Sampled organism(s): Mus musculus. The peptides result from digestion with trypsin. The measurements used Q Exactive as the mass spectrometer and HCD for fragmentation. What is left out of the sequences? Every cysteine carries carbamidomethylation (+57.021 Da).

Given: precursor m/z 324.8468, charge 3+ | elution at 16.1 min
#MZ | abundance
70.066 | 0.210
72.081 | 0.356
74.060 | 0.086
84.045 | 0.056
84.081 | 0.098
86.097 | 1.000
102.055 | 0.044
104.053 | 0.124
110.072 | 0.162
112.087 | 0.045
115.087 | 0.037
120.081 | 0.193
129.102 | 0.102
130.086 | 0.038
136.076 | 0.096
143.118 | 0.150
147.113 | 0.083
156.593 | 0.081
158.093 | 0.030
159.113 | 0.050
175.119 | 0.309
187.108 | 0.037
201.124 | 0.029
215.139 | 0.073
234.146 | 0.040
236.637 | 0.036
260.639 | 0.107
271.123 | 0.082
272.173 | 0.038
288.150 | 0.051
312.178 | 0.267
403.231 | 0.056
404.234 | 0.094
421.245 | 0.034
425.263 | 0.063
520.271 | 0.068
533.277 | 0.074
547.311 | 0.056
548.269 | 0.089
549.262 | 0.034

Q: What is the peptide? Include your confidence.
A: MRPYIHR (near certain)

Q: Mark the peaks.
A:
y1 +R 175.12
y2 +H 312.18
y2++ 156.59
y3 +I 425.26
y6++ +RPY 421.25
b2 +MR 288.15
b4 +PY 548.27
y1-NH3 158.09
b2-NH3 271.12
a4 520.27
immonium P 70.07
immonium L/I 86.10
immonium M 104.05
immonium H 110.07
immonium R-NH3 112.09
immonium Y 136.08

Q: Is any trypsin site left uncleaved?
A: No, none.

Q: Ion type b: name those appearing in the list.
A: b2 and b4.